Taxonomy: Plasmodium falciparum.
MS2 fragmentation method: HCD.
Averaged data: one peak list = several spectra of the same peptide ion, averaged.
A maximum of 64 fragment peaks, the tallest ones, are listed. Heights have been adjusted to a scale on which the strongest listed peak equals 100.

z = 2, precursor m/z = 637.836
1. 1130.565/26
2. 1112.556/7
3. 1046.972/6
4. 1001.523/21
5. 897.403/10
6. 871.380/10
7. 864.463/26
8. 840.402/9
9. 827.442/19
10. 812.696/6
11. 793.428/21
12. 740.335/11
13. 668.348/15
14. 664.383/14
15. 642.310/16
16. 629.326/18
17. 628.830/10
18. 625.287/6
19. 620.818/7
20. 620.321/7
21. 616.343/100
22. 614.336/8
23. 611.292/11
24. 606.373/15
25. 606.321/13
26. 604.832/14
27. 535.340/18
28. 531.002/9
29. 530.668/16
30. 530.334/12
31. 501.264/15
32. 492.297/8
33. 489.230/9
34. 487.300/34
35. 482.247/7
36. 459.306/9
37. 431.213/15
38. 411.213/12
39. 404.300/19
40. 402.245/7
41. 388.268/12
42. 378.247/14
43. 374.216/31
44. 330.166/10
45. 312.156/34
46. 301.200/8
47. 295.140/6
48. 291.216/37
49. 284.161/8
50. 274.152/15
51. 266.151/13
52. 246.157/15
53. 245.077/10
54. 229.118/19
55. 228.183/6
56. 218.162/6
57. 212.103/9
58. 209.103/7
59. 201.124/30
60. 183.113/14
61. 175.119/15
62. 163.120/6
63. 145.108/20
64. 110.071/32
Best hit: (itraq4)-EHAEEMLK(itraq4) (near certain, 99%)
Formula: C49[13C]6H91N13[15N]2O17S
Calculated monoisotopic mass: 1273.6580 Da
Share of listed intensity explained: 33%
Backbone bonds with an ion: 7 of 7
Order taken from the database: none
Fragment annotation: 110.071 Imm-H, 145.108 cleaved tag, 246.157 a1, 274.152 b1, 291.216 y1, 404.300 y2, 411.213 b2, 482.247 b3, 501.264 y7 2+, 535.340 y3, 611.292 b4, 628.830 prec-H2O 2+, 629.326 prec-NH3 2+, 664.383 y4, 740.335 b5, 793.428 y5, 864.463 y6, 871.380 b6, 1001.523 y7